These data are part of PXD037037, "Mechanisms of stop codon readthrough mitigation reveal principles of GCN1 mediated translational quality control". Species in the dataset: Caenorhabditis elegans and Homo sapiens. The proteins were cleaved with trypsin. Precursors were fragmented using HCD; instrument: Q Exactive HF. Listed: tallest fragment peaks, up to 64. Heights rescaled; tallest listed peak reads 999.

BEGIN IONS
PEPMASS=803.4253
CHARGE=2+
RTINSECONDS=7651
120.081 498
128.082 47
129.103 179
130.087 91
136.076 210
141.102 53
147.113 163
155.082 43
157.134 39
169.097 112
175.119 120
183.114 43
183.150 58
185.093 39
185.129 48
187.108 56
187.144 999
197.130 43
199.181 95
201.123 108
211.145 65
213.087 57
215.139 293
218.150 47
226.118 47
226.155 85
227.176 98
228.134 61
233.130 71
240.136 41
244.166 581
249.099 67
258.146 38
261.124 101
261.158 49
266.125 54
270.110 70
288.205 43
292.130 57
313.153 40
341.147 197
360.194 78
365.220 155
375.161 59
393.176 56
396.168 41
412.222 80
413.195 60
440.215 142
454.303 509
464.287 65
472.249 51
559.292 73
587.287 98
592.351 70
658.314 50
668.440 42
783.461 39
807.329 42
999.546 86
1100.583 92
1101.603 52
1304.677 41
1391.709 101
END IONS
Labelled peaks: 120.08 [F immonium]; 129.10 [y(1)-18]; 130.09 [y(1)-17]; 147.11 [y(1)]; 183.11 [int IS-18]; 183.15 [int IP-28]; 187.14 [a(2)]; 197.13 [b(2)-18]; 201.12 [int IS]; 211.15 [int IP]; 215.14 [b(2)]; 226.16 [y(2)-18]; 240.14 [int ISG-18]; 244.17 [y(2)]; 258.15 [int ISG]; 292.13 [int SGF]; 393.18 [int SGFT]; 454.30 [y(4)]; 668.44 [y(6)]; 783.46 [y(7)]; 999.55 [y(9)]; 1100.58 [y(10)]; 1304.68 [y(12)]; 1391.71 [y(13)]
ID: TISGFTSEDTIPLPK
Probability correct: 0.99
Calculated monoisotopic mass: 1604.8298 Da
Bonds covered: 9 of 14
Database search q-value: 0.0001
Protein match: Skp1-related protein (skr-4, Q9U1Y9)
Stretches of unproven order: T1-I2, G4-F5, S7-E8, T10-I11, P12-L13